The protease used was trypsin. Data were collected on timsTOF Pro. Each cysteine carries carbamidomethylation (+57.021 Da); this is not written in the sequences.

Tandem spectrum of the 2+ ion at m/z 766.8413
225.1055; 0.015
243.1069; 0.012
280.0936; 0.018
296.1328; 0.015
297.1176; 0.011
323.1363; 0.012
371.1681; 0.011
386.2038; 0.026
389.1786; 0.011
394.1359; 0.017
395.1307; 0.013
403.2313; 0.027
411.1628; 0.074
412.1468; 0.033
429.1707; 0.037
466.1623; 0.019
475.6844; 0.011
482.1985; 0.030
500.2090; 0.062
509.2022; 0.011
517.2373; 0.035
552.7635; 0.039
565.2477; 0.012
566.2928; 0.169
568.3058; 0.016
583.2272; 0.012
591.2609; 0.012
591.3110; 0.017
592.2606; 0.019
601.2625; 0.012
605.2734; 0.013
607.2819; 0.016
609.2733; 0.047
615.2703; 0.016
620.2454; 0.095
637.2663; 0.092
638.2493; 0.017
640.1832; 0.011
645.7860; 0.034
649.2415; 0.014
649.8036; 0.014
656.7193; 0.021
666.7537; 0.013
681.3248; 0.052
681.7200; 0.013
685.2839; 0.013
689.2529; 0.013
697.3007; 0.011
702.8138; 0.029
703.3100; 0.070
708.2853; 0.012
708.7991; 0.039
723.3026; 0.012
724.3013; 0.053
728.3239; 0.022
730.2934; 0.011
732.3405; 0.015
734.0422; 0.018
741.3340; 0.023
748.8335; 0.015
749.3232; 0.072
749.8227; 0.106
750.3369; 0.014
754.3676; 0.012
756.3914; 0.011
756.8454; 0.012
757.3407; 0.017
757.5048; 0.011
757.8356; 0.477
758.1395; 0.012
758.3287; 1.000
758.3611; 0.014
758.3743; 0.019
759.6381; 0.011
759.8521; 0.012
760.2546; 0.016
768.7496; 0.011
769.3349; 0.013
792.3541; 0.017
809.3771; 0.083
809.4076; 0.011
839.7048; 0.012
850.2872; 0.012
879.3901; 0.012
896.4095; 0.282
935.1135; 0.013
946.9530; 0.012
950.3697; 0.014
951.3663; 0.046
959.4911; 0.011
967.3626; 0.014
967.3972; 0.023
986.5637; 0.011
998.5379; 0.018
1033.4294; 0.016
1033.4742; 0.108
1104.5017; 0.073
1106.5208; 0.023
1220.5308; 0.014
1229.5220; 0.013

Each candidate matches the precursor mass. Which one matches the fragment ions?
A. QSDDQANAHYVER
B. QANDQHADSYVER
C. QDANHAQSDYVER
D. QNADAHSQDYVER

The answer is D.

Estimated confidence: confident, 99%
Annotated peaks:
ion	m/z
b2	243.1069
b3-H2O	296.1328
b3-NH3	297.1176
y3-NH3	386.2038
y3	403.2313
b4-H2O	411.1628
b4-NH3	412.1468
b4	429.1707
b9-NH3++	475.6844
b5-H2O	482.1985
b5	500.2090
y8++	517.2373
y9++	552.7635
y4	566.2928
y10-H2O++	601.2625
a6	609.2733
b11++	615.2703
b6-NH3	620.2454
b6	637.2663
y11++	645.7860
y5	681.3248
y12++	702.8138
b7	724.3013
prec-H2O++	757.8356
prec-NH3++	758.3287
y6-NH3	792.3541
y6	809.3771
y7-NH3	879.3901
y7	896.4095
b9-NH3	950.3697
b9	967.3972
y8	1033.4742
y9	1104.5017
b11	1229.5220